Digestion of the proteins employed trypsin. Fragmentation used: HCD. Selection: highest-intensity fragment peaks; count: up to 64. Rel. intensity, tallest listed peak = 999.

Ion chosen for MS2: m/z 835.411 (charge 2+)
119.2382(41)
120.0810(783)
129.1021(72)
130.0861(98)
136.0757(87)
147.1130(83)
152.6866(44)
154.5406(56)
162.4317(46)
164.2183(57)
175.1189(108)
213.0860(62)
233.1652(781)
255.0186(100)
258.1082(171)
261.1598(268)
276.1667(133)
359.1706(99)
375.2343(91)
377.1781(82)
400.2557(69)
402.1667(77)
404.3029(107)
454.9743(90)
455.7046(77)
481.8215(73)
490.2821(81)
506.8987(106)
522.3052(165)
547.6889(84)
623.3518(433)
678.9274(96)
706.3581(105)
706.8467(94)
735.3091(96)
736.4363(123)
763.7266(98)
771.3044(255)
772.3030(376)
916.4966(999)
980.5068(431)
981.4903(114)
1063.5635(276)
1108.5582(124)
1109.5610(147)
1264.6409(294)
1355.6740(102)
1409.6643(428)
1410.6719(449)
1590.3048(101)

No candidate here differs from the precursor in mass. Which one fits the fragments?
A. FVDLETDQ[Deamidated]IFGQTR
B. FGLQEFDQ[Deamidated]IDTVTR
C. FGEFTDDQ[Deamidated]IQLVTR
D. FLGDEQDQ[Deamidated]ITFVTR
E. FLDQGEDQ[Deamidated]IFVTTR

FLGDEQDQ[Deamidated]ITFVTR, labeled D.

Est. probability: 90%
Labelled peaks:
175.1189,y1
276.1667,y2
375.2343,y3
522.3052,y4
623.3518,y5
736.4363,y6
980.5068,y8
1108.5582,y9
1409.6643,y12
261.1598,b2
233.1652,a2
258.1082,int. EQ
120.0810,immonium F
1109.5610,y9 M+1
1410.6719,y12 M+1